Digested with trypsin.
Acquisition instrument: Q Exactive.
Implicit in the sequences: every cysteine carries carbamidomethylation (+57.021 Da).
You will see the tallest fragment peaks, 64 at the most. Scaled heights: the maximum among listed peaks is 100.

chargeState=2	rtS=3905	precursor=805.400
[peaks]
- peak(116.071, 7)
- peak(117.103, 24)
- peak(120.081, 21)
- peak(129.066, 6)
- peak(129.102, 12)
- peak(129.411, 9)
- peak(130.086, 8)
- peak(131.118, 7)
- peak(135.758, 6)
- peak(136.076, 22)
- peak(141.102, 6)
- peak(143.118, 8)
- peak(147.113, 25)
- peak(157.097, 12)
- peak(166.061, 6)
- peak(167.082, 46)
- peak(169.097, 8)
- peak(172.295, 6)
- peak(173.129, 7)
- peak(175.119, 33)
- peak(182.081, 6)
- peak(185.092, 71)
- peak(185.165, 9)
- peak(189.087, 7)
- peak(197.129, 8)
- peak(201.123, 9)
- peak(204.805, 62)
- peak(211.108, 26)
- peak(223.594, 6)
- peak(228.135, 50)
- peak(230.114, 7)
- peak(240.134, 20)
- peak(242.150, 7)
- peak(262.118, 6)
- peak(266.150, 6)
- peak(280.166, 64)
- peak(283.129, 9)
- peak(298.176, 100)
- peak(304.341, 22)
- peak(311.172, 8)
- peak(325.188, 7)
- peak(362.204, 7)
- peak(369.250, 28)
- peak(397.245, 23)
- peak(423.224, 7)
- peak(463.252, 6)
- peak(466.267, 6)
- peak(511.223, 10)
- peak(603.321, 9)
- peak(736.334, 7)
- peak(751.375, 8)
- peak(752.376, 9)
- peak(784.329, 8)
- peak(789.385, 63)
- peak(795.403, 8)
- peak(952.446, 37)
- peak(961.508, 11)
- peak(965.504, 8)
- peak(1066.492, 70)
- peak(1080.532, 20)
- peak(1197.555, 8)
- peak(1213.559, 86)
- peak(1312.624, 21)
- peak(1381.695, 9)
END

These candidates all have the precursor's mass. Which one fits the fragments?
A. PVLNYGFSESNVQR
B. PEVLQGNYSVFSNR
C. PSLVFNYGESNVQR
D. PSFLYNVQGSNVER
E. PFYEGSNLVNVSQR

C = PSLVFNYGESNVQR. Matching b and y ions: 3 for A, 1 for B, 10 for C, 3 for D and 2 for E.

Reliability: confident
Ion assignments:
120.081  Imm-F
136.076  Imm-Y
157.097  a2
167.082  b2-H2O
173.129  internal SL-CO
175.119  y1
185.092  b2
201.123  internal SL
228.135  internal VQ
262.118  internal FN
280.166  b3-H2O
298.176  b3
369.250  a4
397.245  b4
603.321  y5
789.385  y7
952.446  y8
1066.492  y9
1213.559  y10
1312.624  y11